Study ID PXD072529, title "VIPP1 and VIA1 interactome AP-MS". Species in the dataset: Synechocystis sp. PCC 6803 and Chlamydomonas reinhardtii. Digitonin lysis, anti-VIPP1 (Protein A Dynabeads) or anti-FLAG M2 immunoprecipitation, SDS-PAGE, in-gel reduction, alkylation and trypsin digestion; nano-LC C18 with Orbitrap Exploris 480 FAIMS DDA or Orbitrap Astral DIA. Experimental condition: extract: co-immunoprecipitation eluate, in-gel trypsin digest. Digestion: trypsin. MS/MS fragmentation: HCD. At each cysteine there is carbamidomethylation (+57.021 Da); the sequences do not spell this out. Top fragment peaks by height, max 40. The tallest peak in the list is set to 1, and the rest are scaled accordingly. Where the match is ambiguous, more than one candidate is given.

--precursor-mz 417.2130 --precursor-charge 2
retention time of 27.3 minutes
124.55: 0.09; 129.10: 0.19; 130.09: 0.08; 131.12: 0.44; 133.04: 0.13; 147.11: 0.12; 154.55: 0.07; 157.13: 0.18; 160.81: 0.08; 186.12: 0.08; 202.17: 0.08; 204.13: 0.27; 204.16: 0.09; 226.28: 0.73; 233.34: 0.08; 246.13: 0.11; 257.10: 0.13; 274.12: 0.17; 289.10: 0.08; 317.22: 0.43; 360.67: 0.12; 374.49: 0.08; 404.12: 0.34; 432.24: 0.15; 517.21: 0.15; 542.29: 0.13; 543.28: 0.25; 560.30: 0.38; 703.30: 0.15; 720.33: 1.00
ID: LCQDLGK (prob. 0.99)
Mods: only the fixed ones; Theoretical neutral mass: 832.4113 Da; Mass error: +0.2 ppm; Backbone bonds with an ion: 6 of 6; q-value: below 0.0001; Taxon: Chlamydomonas reinhardtii; Observed mass: 832.411 Da
Peak labels:
| m/z | ion |
|---|---|
| 147.11 | y1 +K |
| 204.13 | y2 +G |
| 317.22 | y3 +L |
| 432.24 | y4 +D |
| 560.30 | y5 +Q |
| 720.33 | y6 +C |
| 360.67 | y6 2+ |
| 274.12 | b2 +LC |
| 517.21 | b4 +QD |
| 129.10 | y1-H2O |
| 130.09 | y1-NH3 |
| 186.12 | y2-H2O |
| 542.29 | y5-H2O |
| 543.28 | y5-NH3 |
| 703.30 | y6-NH3 |
| 246.13 | a2 |
| 289.10 | internal CQ |
| 404.12 | internal CQD |
| 133.04 | imm. C(cam) |